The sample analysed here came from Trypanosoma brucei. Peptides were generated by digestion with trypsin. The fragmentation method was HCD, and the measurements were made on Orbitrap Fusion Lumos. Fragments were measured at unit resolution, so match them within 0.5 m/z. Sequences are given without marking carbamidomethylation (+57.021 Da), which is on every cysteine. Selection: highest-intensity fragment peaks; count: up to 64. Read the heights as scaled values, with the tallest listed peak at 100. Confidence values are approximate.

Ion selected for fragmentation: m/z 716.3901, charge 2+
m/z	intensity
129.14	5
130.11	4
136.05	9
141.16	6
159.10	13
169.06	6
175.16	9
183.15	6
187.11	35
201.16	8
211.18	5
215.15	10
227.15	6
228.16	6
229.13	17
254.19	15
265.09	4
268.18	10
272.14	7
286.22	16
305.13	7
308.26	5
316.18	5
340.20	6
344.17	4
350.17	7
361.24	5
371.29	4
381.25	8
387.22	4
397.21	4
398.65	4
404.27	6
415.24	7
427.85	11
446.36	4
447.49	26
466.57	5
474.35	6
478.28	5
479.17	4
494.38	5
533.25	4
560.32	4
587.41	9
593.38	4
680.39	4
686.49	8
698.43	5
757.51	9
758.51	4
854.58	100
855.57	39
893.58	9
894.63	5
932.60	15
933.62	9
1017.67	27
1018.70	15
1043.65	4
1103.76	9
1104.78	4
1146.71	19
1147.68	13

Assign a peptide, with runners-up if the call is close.
GEVEYPAVLLWR
Posterior probability: 99%

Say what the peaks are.
y7 854.58 | y7+i 855.57 | b2 187.11 | y8 1017.67 | y9 1146.71 | b3 286.22 | y8+i 1018.70 | y9+i 1147.68 | y7²⁺ 427.85 | b3-H2O 268.18 | y1 175.16 | y6 757.51 | imm Y 136.05 | y4 587.41 | y5 686.49 | b4 415.24 | b2-H2O 169.06 | y3 474.35 | y2 361.24 | y2-NH3 344.17 | b4-H2O 397.21 | a10 1043.65 | a4 387.22 | y6+i 758.51 | b5-H2O 560.32